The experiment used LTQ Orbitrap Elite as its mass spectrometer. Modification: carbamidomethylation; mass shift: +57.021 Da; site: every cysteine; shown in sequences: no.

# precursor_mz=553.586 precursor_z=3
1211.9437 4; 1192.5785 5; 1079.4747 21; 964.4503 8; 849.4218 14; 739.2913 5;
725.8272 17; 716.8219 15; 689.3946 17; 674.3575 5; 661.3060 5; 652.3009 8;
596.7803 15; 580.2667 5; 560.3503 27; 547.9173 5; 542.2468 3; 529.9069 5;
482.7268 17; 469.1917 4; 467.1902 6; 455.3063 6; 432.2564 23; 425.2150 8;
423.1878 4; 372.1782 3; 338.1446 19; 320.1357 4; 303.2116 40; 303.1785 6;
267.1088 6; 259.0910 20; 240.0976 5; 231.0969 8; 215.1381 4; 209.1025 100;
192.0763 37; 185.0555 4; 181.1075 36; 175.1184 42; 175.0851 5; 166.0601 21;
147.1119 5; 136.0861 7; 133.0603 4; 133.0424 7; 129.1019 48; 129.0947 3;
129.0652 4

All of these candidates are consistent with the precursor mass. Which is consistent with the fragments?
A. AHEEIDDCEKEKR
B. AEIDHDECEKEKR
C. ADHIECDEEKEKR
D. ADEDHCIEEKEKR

It is A, AHEEIDDCEKEKR.

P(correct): 0.99
Fragment assignments:
175.1184: y1 +R
303.2116: y2 +K
432.2564: y3 +E
560.3503: y4 +K
689.3946: y5 +E
849.4218: y6 +C
425.2150: y6++
964.4503: y7 +D
482.7268: y7++
1079.4747: y8 +D
596.7803: y9++ +I
661.3060: y10++ +E
725.8272: y11++ +E
529.9069: y12+++ +H
209.1025: b2 +AH
338.1446: b3 +E
467.1902: b4 +E
580.2667: b5 +I
652.3009: y10-H2O++
716.8219: y11-H2O++
320.1357: b3-H2O
181.1075: a2
547.9173: parent-NH3+++
231.0969: int. EE-CO
259.0910: int. EE
267.1088: int. HE
372.1782: int. EEI
133.0424: imm C(cam)